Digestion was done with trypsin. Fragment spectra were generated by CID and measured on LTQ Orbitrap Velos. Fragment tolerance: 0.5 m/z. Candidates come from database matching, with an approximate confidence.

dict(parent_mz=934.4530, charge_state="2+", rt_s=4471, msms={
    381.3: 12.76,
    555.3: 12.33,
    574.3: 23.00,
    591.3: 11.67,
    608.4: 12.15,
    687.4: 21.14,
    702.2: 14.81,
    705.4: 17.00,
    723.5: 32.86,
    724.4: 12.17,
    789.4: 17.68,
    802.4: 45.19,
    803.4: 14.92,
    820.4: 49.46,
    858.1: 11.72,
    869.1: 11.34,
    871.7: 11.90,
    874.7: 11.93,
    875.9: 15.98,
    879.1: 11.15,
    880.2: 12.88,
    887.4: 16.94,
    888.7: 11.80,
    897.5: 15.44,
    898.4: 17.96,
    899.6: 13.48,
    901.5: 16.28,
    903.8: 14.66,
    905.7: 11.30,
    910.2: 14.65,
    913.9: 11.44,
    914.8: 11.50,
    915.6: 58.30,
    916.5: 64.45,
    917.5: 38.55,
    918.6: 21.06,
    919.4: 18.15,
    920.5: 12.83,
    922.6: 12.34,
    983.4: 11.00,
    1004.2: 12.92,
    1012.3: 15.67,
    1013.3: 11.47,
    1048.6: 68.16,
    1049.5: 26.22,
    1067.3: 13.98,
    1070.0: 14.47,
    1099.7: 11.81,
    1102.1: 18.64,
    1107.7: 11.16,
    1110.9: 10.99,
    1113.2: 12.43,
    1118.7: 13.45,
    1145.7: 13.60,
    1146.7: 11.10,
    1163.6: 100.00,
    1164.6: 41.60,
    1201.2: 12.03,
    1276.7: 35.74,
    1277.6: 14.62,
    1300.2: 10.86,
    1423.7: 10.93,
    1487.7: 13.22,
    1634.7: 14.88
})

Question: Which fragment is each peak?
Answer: 381.3 = y3, 608.4 = y5, 723.5 = y6, 1048.6 = y9, 1163.6 = y10, 1276.7 = y11, 1423.7 = y12, 705.4 = b6, 820.4 = b7, 1487.7 = b13, 1634.7 = b14, 591.3 = y5-NH3, 574.3 = b5-H2O, 687.4 = b6-H2O, 802.4 = b7-H2O, 915.6 = b8-H2O, 1145.7 = b10 or y10-H2O, 724.4 = y6 13C, 803.4 = b7-H2O 13C, 1049.5 = y9 13C, 1164.6 = y10 13C, 1277.6 = y11 13C

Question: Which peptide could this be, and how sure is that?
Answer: SLDEFLDLPDDQVFSK 0.99

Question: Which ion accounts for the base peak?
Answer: Peak at m/z 1163.6, assigned y10: the last 10 residues (DLPDDQVFSK), charge 1+.

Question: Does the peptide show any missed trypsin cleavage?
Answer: The peptide contains none.

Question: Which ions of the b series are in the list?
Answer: b6, b7, b13 and b14.

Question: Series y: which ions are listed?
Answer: y3, y5, y6, y9, y10, y11 and y12.